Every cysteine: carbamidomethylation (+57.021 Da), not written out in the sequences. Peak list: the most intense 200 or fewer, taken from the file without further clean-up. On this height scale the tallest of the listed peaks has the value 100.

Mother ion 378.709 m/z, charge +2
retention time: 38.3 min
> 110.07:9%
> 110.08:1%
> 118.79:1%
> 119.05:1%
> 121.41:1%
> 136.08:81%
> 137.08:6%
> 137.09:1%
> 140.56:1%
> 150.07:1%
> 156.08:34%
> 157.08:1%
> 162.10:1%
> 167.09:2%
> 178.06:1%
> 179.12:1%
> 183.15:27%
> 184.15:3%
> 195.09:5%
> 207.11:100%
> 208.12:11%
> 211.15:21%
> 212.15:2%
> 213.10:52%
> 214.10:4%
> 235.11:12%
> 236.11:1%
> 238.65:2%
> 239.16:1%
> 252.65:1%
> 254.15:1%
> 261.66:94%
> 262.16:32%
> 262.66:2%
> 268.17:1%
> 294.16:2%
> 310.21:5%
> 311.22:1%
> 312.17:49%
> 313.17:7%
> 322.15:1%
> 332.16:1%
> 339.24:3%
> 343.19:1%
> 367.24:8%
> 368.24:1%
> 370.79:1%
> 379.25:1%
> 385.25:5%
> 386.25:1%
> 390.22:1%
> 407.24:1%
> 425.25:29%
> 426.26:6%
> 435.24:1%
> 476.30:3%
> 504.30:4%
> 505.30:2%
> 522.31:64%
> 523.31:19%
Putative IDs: {"AYPLVGH": 0.99}
Modifications: none
Share of listed intensity explained: 95%
Source protein: Cytochrome P450 4V2 (CYP4V2, Q6ZWL3)
Position in protein: 56-62
Peak labels:
207.11 a2
261.66 y5^2
136.08 imm Y
522.31 y5
213.10 y2
312.17 y3
156.08 y1
262.16 y5^2+i
425.25 y4
183.15 PL-CO internal
211.15 PL internal
523.31 y5+i
235.11 b2
208.12 a2+i
110.07 imm H
367.24 PLVG internal
313.17 y3+i
426.26 y4+i
137.08 imm Y+i
310.21 PLV internal
195.09 y2-H2O
214.10 y2+i
184.15 PL-CO internal+i
262.66 y5^2+2i
212.15 PL internal+i
294.16 y3-H2O
157.08 y1+i
236.11 b2+i
343.19 y6^2
368.24 PLVG internal+i
407.24 y4-H2O
311.22 PLV internal+i
332.16 b3

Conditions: The origin of the sample is Homo sapiens. The peptide ions were fragmented by HCD.